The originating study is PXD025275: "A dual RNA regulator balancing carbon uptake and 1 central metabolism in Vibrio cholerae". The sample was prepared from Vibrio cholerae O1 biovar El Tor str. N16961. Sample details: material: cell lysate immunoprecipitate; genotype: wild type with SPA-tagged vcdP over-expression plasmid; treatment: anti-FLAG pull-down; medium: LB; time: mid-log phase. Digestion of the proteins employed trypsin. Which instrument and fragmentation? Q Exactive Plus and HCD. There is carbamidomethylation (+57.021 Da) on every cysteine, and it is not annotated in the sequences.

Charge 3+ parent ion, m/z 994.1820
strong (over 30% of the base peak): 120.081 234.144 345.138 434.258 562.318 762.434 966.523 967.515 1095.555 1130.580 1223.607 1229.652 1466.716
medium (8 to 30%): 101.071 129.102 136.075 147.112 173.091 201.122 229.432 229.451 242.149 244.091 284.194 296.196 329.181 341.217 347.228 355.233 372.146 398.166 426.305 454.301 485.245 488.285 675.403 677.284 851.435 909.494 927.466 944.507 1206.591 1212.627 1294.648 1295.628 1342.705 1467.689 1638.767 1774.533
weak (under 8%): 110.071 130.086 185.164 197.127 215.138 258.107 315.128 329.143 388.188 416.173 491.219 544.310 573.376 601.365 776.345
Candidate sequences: {"LGIAVFTNQGEVITAGDAQEGFSIQSISK": "very high"}
Modified residues: none | Explained intensity: 81% | Backbone bonds with an ion: 21 of 28 | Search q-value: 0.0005 | Source protein: Glutaminase (glsA, Q9KUR1) | Precursor neutral mass: 2979.524 Da
Assigned peaks:
Q immonium 101.071
F immonium 120.081
y1-18 129.102
y1-17 130.086
y1 147.112
int. TA 173.091
int. IT-18 197.127
int. SI 201.122
int. IT 215.138
y2 234.144
int. IQ 242.149
int. AGD 244.091
int. QE 258.107
b3 284.194
int. QGE 315.128
int. AQE 329.143
int. SIQ 329.181
int. GIAV 341.217
int. TAGD 345.138
y3 347.228
b4 355.233
a5 426.305
y4 434.258
b5 454.301
int. FTNQ 491.219
y5-18 544.310
y5 562.318
a6 573.376
b6 601.365
y6 675.403
y7 762.434
y8 909.494
b9 944.507
y9 966.523
y10 1095.555
b11 1130.580
y11-17 1206.591
b12-17 1212.627
y11 1223.607
b12 1229.652
y12 1294.648
y14 1466.716
y16 1638.767